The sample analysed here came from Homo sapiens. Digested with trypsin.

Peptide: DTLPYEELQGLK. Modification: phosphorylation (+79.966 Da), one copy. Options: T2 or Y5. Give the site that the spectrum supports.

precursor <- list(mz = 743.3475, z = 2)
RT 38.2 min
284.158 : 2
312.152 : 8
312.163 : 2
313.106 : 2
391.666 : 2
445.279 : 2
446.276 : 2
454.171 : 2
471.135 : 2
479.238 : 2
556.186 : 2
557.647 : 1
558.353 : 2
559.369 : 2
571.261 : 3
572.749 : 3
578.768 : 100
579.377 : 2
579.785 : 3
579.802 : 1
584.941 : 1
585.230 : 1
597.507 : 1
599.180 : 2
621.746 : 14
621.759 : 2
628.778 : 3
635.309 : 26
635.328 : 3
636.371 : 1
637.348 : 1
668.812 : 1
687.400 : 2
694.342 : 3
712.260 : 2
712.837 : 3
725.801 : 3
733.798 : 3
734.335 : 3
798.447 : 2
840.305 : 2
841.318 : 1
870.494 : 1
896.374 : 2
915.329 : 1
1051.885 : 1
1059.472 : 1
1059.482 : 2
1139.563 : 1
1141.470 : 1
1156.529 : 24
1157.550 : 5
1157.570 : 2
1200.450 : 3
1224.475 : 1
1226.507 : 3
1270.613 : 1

There is a fit between y9²⁺ at 578.768, y10²⁺ at 635.309 and y9 at 1156.529 and Y5, and none between y9²⁺ at 578.768, y10²⁺ at 635.309 and y9 at 1156.529 and T2. site: Y5 | peptide: DTLPY(+79.97)EELQGLK.

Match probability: 99%
Assignments:
445.279,y4
558.353,y5
687.400,y6
1059.472,y8
1156.529,y9
578.768,y9²⁺
635.309,y10²⁺
1226.507,b10
798.447,y7-H2O
312.152,b3-H2O
734.335,parent-H2O²⁺
454.171,internal-LPY(+79.97)
712.260,internal-PY(+79.97)EEL